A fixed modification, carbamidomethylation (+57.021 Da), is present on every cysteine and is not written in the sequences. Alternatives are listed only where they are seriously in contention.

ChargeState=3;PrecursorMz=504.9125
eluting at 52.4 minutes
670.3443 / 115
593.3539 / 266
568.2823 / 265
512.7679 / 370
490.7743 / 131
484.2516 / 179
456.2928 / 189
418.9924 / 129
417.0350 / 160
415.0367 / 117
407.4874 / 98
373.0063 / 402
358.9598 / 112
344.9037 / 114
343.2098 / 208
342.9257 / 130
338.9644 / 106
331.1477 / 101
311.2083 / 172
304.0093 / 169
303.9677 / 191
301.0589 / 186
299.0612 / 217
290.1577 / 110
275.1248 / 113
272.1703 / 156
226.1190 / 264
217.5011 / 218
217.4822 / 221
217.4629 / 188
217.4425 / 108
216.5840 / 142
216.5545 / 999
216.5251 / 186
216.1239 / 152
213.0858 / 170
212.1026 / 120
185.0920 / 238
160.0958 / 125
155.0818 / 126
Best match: DPFEGPNYHIAPR
Reliability: secure, 99%
PTMs: none
Molecular formula: C69H97N19O20
Precursor mass error: -0.0 ppm
Order not fixed by the main ion series: D1-P2, F3-E4, P6-Y8, P12-R13
Peak assignments:
ion	m/z
y2 +PR	272.1703
y3 +A	343.2098
y4 +I	456.2928
y5 +H	593.3539
y8++ +PNY	484.2516
y9++ +G	512.7679
b2 +DP	213.0858
y10-H2O++	568.2823
a2	185.0920

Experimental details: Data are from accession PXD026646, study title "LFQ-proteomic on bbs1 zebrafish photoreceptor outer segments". Organism(s): Danio rerio. Experimental condition: material: photoreceptor outer segments (retina); genotype: wild type sibling; time: adult, 5 months; extract: sucrose gradient enriched outer segments. Protease: trypsin. Instrument: Q Exactive HF, HCD.